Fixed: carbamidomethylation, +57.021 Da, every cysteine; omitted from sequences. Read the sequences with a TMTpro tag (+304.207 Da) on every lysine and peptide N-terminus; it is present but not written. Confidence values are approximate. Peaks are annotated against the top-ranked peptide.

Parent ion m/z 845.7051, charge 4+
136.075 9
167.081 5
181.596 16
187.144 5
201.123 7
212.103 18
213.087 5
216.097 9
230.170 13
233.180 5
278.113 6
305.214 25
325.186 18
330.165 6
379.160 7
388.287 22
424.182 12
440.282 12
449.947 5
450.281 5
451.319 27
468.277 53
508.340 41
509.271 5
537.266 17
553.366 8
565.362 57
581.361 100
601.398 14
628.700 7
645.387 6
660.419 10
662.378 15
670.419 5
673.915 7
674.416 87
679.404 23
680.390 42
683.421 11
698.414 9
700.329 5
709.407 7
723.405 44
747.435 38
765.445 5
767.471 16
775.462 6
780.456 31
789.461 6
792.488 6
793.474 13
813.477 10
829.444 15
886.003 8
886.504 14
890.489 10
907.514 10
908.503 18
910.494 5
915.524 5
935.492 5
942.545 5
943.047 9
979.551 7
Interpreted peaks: [(451.319, "y1 +K"), (508.340, "y2 +G"), (565.362, "y3 +G"), (679.404, "y4 +N"), (792.488, "y5 +L"), (907.514, "y6 +D"), (468.277, "b1 +Y"), (581.361, "b2 +L"), (723.405, "b7++"), (829.444, "b9++ +PD"), (662.378, "y4-NH3"), (775.462, "y5-NH3"), (890.489, "y6-NH3"), (747.435, "b4-H3PO4"), (915.524, "b6-H3PO4"), (674.416, "b7-H3PO4++"), (780.456, "b9-H3PO4++"), (886.003, "b11-H3PO4++"), (942.545, "b12-H3PO4++"), (440.282, "a1"), (553.366, "a2"), (212.103, "int(PN)"), (213.087, "int(PD)"), (216.097, "int(NT)"), (278.113, "int(YN)"), (325.186, "int(PNL)"), (330.165, "int(TLD)"), (379.160, "int(YNT)"), (424.182, "int(PDPN)"), (537.266, "int(PDPNL)"), (601.398, "int(PAK)"), (645.387, "int(KPD)"), (700.329, "int(PDPNLY)"), (813.477, "int(PAKPD)"), (136.075, "immonium Y"), (305.214, "tag ion"), (886.504, "b11-H3PO4++ isotope"), (943.047, "b12-H3PO4++ isotope")]
Rank 1: YLPS[Phospho]PAKPDPNLYNTLDLNGGK, 0.99
PTMs: phosphorylation on S4; Chemical formula: C132[13C]21H243N30[15N]6O46P; Monoisotopic mass: 3378.8046 Da; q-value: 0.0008; Protein match: Band 3 anion transport protein (Slc4a1, P04919); Protein's organism: Mus musculus; Measured neutral mass: 3378.791 Da; Order not shown by the fragments: P3-K7, P8-D9, P10-L16

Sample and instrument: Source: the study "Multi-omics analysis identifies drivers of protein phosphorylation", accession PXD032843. Taxon: Mus musculus. Sample conditions: strain: Collaborative Cross strains (mixed in multiplex); material: heart; treatment: fasted 6 hours; extract: Fe-NTA phosphopeptide enrichment; multiplexed samples: male and female mice of 58 Collaborative Cross strains plus pooled reference. Digested with trypsin. Fragmentation mode: HCD.